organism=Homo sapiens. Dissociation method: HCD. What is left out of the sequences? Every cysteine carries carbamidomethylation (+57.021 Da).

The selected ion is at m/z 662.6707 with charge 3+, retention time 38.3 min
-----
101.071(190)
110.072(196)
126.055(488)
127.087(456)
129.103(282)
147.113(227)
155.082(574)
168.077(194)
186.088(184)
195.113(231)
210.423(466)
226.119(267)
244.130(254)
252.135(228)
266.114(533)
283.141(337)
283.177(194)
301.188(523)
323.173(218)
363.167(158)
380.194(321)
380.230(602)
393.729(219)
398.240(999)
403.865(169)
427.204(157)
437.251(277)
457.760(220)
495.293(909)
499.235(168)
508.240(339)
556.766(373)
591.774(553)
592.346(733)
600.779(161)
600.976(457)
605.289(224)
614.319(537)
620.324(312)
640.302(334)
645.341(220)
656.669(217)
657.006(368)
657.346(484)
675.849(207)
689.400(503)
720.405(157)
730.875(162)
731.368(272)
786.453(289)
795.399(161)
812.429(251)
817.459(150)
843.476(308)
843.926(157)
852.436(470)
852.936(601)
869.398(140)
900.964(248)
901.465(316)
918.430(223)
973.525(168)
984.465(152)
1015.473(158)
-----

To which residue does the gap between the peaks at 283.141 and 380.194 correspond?
The gap comes to 97.053. The residue that fits is proline (P), residue mass 97.053.

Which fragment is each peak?
147.113: y1, 301.188: y3, 398.240: y4, 495.293: y5, 592.346: y6, 689.400: y7, 786.453: y8, 393.729: y8++, 843.476: y9, 675.849: y14++, 852.436: y17++, 900.964: y18++, 600.976: y18+++, 186.088: b2, 283.141: b3, 380.194: b4, 1015.473: b10, 508.240: b10++, 600.779: b12++, 129.103: y1-H2O, 283.177: y3-H2O, 380.230: y4-H2O, 731.368: y15-NH3++, 795.399: y16-NH3++, 843.926: y17-NH3++, 168.077: b2-H2O, 266.114: b3-NH3, 363.167: b4-NH3, 869.398: b9-H2O, 499.235: b10-H2O++, 591.774: b12-H2O++, 640.302: b13-H2O++, 101.071: a1, 656.669: precursor-H2O+++, 127.087: int GP-CO, 155.082: int GP, 195.113: int PP, 226.119: int PQ, 252.135: int GPP, 323.173: int PPQ, 110.072: imm H, 657.006: precursor-H2O+++ iso1, 657.346: precursor-H2O+++ iso2, 852.936: y17++ iso1, 901.465: y18++ iso1

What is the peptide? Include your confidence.
QGPPQQGGHQQGPPPPPPGK, probability 99%